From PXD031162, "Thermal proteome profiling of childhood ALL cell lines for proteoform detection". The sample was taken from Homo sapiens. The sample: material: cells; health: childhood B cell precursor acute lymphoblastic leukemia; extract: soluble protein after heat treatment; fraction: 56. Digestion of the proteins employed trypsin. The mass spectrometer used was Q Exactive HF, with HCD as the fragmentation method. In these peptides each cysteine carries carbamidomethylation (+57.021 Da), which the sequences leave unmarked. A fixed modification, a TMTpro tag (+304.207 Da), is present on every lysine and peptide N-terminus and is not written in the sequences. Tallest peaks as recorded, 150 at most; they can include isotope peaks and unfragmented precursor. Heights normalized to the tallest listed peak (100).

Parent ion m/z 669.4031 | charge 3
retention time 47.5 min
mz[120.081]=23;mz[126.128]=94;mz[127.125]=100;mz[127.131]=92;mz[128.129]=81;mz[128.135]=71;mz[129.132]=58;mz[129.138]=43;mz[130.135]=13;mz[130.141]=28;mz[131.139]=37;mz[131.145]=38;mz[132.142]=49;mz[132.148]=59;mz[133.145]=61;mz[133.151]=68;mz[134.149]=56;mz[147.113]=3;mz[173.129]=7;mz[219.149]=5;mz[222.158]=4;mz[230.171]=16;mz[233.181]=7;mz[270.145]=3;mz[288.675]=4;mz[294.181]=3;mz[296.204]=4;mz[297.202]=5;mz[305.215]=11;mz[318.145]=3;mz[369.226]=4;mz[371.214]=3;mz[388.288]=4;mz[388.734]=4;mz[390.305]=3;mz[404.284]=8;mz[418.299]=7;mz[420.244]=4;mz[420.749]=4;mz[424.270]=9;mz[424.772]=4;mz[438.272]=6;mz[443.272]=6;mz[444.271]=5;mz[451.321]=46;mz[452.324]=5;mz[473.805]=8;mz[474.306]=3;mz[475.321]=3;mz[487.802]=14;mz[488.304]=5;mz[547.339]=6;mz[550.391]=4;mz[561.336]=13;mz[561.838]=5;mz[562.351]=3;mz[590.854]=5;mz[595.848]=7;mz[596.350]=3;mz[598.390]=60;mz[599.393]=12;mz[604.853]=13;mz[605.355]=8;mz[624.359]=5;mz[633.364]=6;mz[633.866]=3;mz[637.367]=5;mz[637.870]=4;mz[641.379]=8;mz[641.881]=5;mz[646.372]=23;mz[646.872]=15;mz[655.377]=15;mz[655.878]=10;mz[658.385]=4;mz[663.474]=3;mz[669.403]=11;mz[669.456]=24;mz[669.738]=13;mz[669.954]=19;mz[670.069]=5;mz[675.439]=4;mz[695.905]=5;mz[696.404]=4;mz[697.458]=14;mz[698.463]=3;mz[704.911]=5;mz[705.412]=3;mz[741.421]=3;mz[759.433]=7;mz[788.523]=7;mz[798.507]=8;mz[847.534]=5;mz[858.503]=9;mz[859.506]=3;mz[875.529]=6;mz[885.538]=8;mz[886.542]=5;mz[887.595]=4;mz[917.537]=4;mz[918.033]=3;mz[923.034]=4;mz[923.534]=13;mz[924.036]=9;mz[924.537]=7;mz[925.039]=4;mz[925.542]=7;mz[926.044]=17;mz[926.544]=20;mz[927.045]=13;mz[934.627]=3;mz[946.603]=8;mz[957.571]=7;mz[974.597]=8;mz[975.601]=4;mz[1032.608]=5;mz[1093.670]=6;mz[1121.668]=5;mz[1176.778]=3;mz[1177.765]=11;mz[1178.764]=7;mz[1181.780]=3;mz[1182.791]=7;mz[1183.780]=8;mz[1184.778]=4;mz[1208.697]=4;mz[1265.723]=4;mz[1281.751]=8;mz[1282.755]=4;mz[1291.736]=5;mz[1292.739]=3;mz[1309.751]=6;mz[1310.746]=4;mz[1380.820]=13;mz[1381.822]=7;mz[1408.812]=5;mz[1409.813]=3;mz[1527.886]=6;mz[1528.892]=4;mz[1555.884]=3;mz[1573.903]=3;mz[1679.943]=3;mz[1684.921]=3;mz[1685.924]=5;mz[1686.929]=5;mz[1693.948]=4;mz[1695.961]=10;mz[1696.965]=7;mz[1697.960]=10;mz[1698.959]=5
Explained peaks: y1 at 451.321; y2 at 598.390; y3 at 697.458; y4 at 798.507; y5 at 885.538; y5++ at 443.272; y6 at 1032.608; b1 at 420.244; b2++ at 288.675; b4++ at 388.734; b5 at 875.529; b5++ at 438.272; b6 at 974.597; b6++ at 487.802; b7 at 1121.668; b7++ at 561.336; b8 at 1208.697; b8++ at 604.853; b9 at 1309.751; b9++ at 655.377; b10 at 1408.812; b10++ at 704.911; b11 at 1555.884; b3-NH3 at 658.385; b4-NH3 at 759.433; b5-NH3 at 858.503; b6-NH3 at 957.571; b8-H2O++ at 595.848; b9-H2O at 1291.736; b9-H2O++ at 646.372; b10-H2O++ at 695.905; a5 at 847.534; a6 at 946.603; a7 at 1093.670; a9 at 1281.751; a10 at 1380.820; a11 at 1527.886; p+++ at 669.403; imm(F) at 120.081; whole tag at 305.215; reporter at 126.128; reporter at 127.125; reporter at 127.131; reporter at 128.129; reporter at 128.135; reporter at 129.132; reporter at 129.138; reporter at 130.135; reporter at 130.141; reporter at 131.139; reporter at 131.145; reporter at 132.142; reporter at 132.148; reporter at 133.145; reporter at 133.151; reporter at 134.149; y1 isotope at 452.324; b6++ isotope at 488.304; b7++ isotope at 561.838; b8-H2O++ isotope at 596.350; y2 isotope at 599.393; b8++ isotope at 605.355; b9-H2O++ isotope at 646.872; b9++ isotope at 655.878; p+++ isotope at 669.738; p+++ 2nd isotope at 670.069; b10-H2O++ isotope at 696.404; y3 isotope at 698.463; b10++ isotope at 705.412; b5-NH3 isotope at 859.506; y5 isotope at 886.542; b6 isotope at 975.601; a9 isotope at 1282.755; b9-H2O isotope at 1292.739; b9 isotope at 1310.746; a10 isotope at 1381.822; b10 isotope at 1409.813; a11 isotope at 1528.892
Candidate: DRVTVVFSTVFK
Confidence in the match: confident, 99%
Elemental formula: C81[13C]14H154N18[15N]4O24 | Theoretical neutral mass: 2005.1857 Da | Error: +0.9 ppm | Share of listed intensity explained: 77% | Bonds covered: 10 of 11 | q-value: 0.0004 | Organism: Homo sapiens | Residues the ladder does not order: V3-T4
Probably mixed in: VASLLVK, 2+, precursor 669.46. Ions: b2 at 475.321; y2 at 550.391; b3 at 562.351; y3 at 663.474; b4 at 675.439; b5 at 788.523; b6 at 887.595; y6 at 934.627